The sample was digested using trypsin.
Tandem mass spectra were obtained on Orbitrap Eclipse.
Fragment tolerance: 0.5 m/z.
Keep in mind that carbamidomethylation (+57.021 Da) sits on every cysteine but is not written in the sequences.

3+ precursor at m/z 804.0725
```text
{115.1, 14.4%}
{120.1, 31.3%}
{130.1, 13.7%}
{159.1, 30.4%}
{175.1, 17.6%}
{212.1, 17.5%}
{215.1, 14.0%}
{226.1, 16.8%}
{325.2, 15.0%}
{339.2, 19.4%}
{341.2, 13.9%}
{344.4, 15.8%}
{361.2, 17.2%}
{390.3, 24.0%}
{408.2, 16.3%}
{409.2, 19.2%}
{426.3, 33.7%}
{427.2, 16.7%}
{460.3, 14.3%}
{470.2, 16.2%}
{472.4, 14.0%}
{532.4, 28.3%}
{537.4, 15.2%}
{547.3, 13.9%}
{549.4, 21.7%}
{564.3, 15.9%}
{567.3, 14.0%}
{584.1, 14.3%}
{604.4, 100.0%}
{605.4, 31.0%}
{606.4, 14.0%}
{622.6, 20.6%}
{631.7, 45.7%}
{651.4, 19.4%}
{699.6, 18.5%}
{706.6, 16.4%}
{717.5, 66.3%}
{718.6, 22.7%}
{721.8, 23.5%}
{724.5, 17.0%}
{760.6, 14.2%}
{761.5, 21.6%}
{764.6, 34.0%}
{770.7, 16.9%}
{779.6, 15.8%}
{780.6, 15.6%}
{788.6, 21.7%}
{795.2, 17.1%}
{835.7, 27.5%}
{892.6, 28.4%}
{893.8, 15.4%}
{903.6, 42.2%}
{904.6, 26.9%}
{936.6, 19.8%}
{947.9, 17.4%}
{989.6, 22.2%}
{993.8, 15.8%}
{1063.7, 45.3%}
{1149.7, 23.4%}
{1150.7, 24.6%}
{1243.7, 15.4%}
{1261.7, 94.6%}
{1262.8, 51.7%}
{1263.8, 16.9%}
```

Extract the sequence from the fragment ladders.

Since the precursor at m/z 804.0725 has charge 3+, its neutral mass is 2409.196 Da.

y series, read from the C-terminus, starting from water plus a proton (19.018):
y1 175.1: +156.1 = R
y? 361.2: +186.1 = perhaps W, or A + D, or E + G, or S + V (order unknown)
y? 460.3: +99.1 = V
y? 547.3: +87.0 = S
y? 604.4: +57.1 = G
y? 717.5: +113.1 = L/I
y? 903.6: +186.1 = W
y? 1063.7: +160.1 = C(+57.02)
y? 1261.7: +198.0 = perhaps P + T, or V + V (order unknown)
How far from the last y ion to MH+? 1148.5 = a gap, not read here

b ions: N-terminus first, starting mass one proton (1.007):
b2 212.1: +211.1 = perhaps N + P (order unknown)
b3 325.2: +113.1 = L/I
b4 426.3: +101.1 = T
b6 651.4: +225.1 = perhaps K/Q + P (order unknown)
b7 764.6: +113.2 = L/I
b8 835.7: +71.1 = A
b9 892.6: +56.9 = G
b10 989.6: +97.0 = P
b11 1149.7: +160.1 = C(+57.02)

Reading, N- to C-terminus: <211.1>LT<225.1>LAGPC<198.0>CWLGSV<186.1>R (unresolved stretches are given as masses). Any L could be I.

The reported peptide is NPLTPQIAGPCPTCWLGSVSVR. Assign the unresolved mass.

211.1 Da is NP, whose residues add up to 211.096.
225.1 Da is PQ, whose residues add up to 225.111.
198.0 Da is PT, whose residues add up to 198.100.
186.1 Da is SV, whose residues add up to 186.100.
Its calculated mass is 2409.193 Da, and the precursor gives 2409.196.

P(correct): 0.99
Identified fragments: y1 175.1; y3 361.2; y4 460.3; y5 547.3; y6 604.4; y7 717.5; y8 903.6; y9 1063.7; y9++ 532.4; y11 1261.7; y11++ 631.7; y14++ 788.6; b2 212.1; b3 325.2; b4 426.3; b6 651.4; b7 764.6; b8 835.7; b9 892.6; b10 989.6; b11 1149.7; y7-H2O 699.6; y11-H2O 1243.7; y11-H2O++ 622.6; imm(W) 159.1; y6 isotope 605.4; y7 isotope 718.6; b9 isotope 893.8; y8 isotope 904.6; y11 isotope 1262.8